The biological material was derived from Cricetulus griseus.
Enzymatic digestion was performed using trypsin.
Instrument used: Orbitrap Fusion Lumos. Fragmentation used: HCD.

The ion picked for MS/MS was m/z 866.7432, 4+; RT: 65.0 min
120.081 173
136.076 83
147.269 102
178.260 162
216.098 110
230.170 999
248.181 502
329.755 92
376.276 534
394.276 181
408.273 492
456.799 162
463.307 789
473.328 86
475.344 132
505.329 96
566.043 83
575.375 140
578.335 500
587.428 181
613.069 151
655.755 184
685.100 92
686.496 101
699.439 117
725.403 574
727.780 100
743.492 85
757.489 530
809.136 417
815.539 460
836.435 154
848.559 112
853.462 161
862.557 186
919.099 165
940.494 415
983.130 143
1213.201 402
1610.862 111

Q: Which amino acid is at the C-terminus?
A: K = lysine.

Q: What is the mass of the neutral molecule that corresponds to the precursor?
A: 3462.944 Da, from (m/z − 1.00728) × 4.

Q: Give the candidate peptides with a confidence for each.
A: [+229.1629]-K[+229.1629]VEPPFK[+229.1629]PLLQSEEDVSQFDSK[+229.1629] - 99%

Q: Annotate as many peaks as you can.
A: 376.276 -> y1, 463.307 -> y2, 578.335 -> y3, 725.403 -> y4, 853.462 -> y5, 940.494 -> y6, 587.428 -> b1, 686.496 -> b2, 815.539 -> b3, 408.273 -> b3²⁺, 456.799 -> b4²⁺, 505.329 -> b5²⁺, 757.489 -> b7²⁺, 862.557 -> b9²⁺, 575.375 -> b9³⁺, 919.099 -> b10²⁺, 613.069 -> b10³⁺, 983.130 -> b11²⁺, 655.755 -> b11³⁺, 727.780 -> b13³⁺, 1213.201 -> b15²⁺, 809.136 -> b15³⁺, 836.435 -> y5-NH3, 216.098 -> internal QS, 699.439 -> internal PPFK[+229.1629], 120.081 -> Imm-F, 230.170 -> intact tag

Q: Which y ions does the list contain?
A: y1, y2, y3, y4, y5 and y6.

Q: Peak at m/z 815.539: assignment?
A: m/z 815.539 is labelled b3, which refers to the first 3 residues (KVE), charge 1+.

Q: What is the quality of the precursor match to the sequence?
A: Calc. m/z 866.7428, error +0.4 ppm.